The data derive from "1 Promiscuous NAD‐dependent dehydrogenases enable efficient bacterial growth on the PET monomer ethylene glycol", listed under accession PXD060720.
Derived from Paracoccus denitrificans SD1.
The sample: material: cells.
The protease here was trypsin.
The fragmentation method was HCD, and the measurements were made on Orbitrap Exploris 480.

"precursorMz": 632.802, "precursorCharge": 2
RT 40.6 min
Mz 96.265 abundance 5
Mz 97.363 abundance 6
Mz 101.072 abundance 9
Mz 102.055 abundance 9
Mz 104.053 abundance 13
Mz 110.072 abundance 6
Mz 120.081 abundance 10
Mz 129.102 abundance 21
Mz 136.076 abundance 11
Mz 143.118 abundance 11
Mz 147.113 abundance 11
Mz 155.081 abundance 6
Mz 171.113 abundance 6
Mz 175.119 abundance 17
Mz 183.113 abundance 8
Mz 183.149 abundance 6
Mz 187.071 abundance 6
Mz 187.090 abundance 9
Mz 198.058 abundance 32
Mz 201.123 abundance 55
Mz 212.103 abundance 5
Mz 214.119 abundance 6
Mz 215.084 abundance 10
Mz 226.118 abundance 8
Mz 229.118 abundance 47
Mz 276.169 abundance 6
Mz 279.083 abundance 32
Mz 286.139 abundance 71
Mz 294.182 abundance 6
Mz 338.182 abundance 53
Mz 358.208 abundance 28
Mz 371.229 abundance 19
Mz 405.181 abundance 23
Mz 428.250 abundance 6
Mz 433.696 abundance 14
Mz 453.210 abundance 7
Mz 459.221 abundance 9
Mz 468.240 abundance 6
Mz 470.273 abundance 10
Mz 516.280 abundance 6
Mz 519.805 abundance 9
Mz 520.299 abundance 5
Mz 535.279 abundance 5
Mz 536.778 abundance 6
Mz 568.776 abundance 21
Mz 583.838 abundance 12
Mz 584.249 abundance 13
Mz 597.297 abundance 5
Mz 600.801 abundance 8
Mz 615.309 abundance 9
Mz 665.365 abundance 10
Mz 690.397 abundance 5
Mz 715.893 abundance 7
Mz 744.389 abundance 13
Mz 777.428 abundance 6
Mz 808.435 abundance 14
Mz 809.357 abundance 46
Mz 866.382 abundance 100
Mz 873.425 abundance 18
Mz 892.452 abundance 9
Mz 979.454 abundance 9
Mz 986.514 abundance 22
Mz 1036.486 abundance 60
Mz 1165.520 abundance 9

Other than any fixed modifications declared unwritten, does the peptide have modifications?
No modifications to list.

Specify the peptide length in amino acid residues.
Number of residues: 11.

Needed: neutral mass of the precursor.
Evaluating 2 × (m/z − 1.00728) gives 1263.589 Da.

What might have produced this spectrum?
{"VEGLGPQMDYR": "99%"}

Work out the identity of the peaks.
101.072,imm(Q)
102.055,imm(E)
104.053,imm(M)
136.076,imm(Y)
143.118,GL-CO internal
155.081,GP internal
171.113,GL internal
175.119,y1
187.071,EG internal
201.123,a2
229.118,b2
286.139,b3
338.182,y2
405.181,y6++
433.696,y7++
453.210,y3
584.249,y4
809.357,y6
866.382,y7
1036.486,y9
1165.520,y10
Apparently also in the isolation window: AGPM(ox)DSGLMLTR, charge 2, m/z 632.80; its peaks: b3 226.118, y6 690.397, y7 777.428, y8 892.452